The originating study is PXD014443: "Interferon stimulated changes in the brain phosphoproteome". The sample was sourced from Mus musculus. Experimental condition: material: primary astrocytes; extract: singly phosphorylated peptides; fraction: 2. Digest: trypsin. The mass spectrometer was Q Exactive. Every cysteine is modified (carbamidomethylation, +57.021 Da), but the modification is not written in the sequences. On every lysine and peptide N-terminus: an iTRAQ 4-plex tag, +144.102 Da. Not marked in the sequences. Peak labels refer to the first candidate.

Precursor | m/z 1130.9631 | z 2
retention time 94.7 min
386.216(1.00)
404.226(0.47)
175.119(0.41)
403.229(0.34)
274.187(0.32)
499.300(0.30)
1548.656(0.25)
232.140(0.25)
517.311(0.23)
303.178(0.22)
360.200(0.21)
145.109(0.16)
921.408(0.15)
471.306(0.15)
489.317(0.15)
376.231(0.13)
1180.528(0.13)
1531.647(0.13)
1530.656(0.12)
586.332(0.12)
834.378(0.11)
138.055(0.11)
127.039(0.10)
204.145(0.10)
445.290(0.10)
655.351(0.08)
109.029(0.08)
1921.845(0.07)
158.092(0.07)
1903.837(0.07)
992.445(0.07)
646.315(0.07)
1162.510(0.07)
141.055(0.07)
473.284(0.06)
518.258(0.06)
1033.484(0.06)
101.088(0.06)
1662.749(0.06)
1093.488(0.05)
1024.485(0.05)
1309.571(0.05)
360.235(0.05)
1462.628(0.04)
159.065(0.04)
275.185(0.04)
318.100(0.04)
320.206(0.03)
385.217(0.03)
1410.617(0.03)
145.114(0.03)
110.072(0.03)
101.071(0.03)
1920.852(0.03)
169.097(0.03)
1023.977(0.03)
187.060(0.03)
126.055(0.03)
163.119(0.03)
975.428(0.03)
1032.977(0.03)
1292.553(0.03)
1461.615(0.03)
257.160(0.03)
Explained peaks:
- y1, 175.119
- y2, 274.187
- y3, 403.229
- y4, 518.258
- y5, 646.315
- y7, 834.378
- y8, 921.408
- y9, 992.445
- y10, 1093.488
- y11, 1180.528
- y12, 1309.571
- y13, 1410.617
- b1, 232.140
- b2, 303.178
- b3, 404.226
- b4, 517.311
- y1-NH3, 158.092
- y2-NH3, 257.160
- y3-H2O, 385.217
- y9-NH3, 975.428
- y11-H2O, 1162.510
- y12-NH3, 1292.553
- b3-H2O, 386.216
- b4-H2O, 499.300
- b5-H3PO4, 586.332
- a1, 204.145
- a2, 275.185
- a3, 376.231
- a4, 489.317
- Imm-Q, 101.071
- cleaved tag, 145.109
Top hit: SATLS(ph)S(ph)TESTASGMQDEVR
Confidence: 95%
Mass error: +1.2 ppm
Share of listed intensity explained: 69%
Source protein: A-kinase anchor protein 12 (Akap12, Q9WTQ5)
Organism: Mus musculus
Order not shown by the fragments: G13-M14